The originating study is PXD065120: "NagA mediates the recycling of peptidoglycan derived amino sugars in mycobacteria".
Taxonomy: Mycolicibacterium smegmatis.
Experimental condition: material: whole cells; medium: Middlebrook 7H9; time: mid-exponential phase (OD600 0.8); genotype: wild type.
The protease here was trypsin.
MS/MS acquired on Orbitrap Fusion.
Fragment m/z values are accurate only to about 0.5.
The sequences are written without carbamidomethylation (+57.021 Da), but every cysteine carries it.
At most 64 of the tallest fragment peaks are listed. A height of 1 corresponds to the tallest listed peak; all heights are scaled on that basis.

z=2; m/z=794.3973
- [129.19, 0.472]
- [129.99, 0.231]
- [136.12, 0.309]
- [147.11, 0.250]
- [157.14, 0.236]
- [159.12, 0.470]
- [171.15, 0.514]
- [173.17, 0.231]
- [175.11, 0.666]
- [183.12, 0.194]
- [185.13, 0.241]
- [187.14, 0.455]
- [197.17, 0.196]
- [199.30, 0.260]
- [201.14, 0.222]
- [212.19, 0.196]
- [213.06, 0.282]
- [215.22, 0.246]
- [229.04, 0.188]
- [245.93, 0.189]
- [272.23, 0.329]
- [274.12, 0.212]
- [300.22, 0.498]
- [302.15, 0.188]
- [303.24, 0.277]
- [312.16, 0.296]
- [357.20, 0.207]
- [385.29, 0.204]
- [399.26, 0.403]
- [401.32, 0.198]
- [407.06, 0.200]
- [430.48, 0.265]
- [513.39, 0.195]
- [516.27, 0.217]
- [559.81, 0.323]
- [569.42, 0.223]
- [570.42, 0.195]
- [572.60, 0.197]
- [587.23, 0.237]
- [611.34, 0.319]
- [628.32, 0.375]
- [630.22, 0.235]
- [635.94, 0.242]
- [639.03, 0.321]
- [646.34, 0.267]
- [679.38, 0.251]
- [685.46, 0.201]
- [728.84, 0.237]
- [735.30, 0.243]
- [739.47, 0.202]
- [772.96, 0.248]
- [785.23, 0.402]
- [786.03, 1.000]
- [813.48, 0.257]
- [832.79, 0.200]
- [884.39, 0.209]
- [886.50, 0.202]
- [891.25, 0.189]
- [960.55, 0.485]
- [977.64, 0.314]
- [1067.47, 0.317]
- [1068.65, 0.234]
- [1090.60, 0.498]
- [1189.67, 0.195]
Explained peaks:
129.19 → a1
157.14 → y1-H2O
159.12 → Imm-W
175.11 → y1
197.17 → b2-NH3
303.24 → y3
513.39 → b4
516.27 → y5-NH3
611.34 → b5-NH3
628.32 → b5
646.34 → y6
685.46 → b6
785.23 → parent-H2O 2+
813.48 → b8
960.55 → y10
Call: RGWLDGAGELTEAGR - 99%
Formula: C67H106N22O23
Calculated mass: 1586.7801 Da
Bonds covered: 7 of 14
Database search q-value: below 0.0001
Protein: SalK (MSMEG_3253, A0QXC6)
Species: Mycolicibacterium smegmatis
Neutral mass: 1586.780 Da
Stretches of unproven order: R1-L4, A7-G8, L10-E12, A13-G14